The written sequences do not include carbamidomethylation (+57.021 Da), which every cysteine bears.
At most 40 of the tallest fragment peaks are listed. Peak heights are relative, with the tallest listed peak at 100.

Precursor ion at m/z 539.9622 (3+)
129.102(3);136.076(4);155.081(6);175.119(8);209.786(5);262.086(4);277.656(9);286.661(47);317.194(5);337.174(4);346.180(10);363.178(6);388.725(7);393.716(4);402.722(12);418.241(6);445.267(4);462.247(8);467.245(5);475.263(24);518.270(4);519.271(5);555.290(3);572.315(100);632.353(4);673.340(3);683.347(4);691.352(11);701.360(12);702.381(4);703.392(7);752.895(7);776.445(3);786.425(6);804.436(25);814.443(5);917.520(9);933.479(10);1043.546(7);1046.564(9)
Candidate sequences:
  IPAGHVGTALEPGTAAR - 0.99
Mods: none
Elemental formula: C70H116N22O22
Intensity explained: 79%
Bond coverage: 10 of 16
Stretches of unproven order: P2-V6, T8-A9
Peak labels: 175.119 y(1) | 317.194 y(3) | 418.241 y(4) | 475.263 y(5) | 572.315 y(6) | 286.661 y(6)++ | 701.360 y(7) | 814.443 y(8) | 1043.546 y(11) | 752.895 y(16)++ | 632.353 b(7) | 804.436 b(9) | 402.722 b(9)++ | 917.520 b(10) | 1046.564 b(11) | 555.290 y(6)-NH3 | 277.656 y(6)-H2O++ | 683.347 y(7)-H2O | 786.425 b(9)-H2O | 393.716 b(9)-H2O++ | 776.445 a(9) | 155.081 int. PG | 363.178 int. PAGH | 462.247 int. PAGHV | 519.271 int. PAGHVG

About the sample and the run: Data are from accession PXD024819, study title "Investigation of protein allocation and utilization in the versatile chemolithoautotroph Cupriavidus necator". The sample originates from Cupriavidus necator H16. Sample details: strain: H16 (DSM 428); genome: GCA_000009285.2; material: whole cells; setting: chemostat steady state; medium: minimal medium, ammonium limitation (fructose carbon source); dilution rate: 0.20 per hour. Enzymatic digestion was performed using trypsin. Instrument = Q Exactive HF; fragmentation = HCD.